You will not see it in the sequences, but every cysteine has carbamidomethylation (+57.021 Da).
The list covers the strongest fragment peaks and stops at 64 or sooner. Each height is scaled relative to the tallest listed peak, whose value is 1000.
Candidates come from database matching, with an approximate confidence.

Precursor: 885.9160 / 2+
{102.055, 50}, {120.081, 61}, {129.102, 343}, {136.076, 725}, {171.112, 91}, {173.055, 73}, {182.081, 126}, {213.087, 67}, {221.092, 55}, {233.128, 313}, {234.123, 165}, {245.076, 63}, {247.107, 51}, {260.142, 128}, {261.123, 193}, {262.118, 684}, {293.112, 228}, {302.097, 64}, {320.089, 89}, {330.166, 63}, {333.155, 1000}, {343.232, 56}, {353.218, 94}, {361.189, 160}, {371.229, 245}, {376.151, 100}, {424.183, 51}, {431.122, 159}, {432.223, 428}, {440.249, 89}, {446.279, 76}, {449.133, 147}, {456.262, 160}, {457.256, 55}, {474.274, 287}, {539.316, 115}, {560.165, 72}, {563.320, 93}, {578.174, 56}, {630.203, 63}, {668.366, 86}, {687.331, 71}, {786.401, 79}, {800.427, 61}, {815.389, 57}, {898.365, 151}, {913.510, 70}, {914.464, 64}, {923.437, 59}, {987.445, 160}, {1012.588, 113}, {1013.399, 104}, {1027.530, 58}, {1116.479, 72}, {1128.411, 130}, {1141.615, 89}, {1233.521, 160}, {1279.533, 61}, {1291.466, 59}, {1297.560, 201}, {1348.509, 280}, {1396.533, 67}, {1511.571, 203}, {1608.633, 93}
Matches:
#1 MKTIPGTALVEM[+15.9949]GDEY [99%]
Monoisotopic mass: 1769.8216 Da; Explained intensity: 34%; Bonds covered: 8 of 15; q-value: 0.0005; Stretches of unproven order: M1-K2, P5-A8, M12-E15
Peak annotations: 102.055 (Imm-E), 136.076 (Imm-Y), 182.081 (y1), 260.142 (b2), 293.112 (y2-H2O), 302.097 (int. GDE), 320.089 (int. M[+15.9949]GD), 343.232 (int. KTI), 361.189 (b3), 376.151 (int. VEM[+15.9949]), 440.249 (int. PGTAL), 446.279 (a4), 449.133 (int. EM[+15.9949]GD), 456.262 (b4-H2O), 457.256 (b9^2+), 474.274 (b4), 539.316 (int. PGTALV), 630.203 (y5), 800.427 (b8), 913.510 (b9), 1012.588 (b10), 1141.615 (b11), 1279.533 (y12-H2O), 1297.560 (y12)

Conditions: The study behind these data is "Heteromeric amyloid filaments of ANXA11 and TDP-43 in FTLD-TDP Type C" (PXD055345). Sample from Homo sapiens. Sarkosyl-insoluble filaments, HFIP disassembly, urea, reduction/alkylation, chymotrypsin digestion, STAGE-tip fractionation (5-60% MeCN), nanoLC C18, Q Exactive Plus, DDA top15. Conditions of this sample: material: prefrontal cortex, sarkosyl-insoluble filament extract; clinical group: FTLD-TDP type C; extract: sarkosyl-insoluble, chymotrypsin digest; fraction: 2. The sample was digested using chymotrypsin. Instrument: Q Exactive Plus; fragmentation: HCD.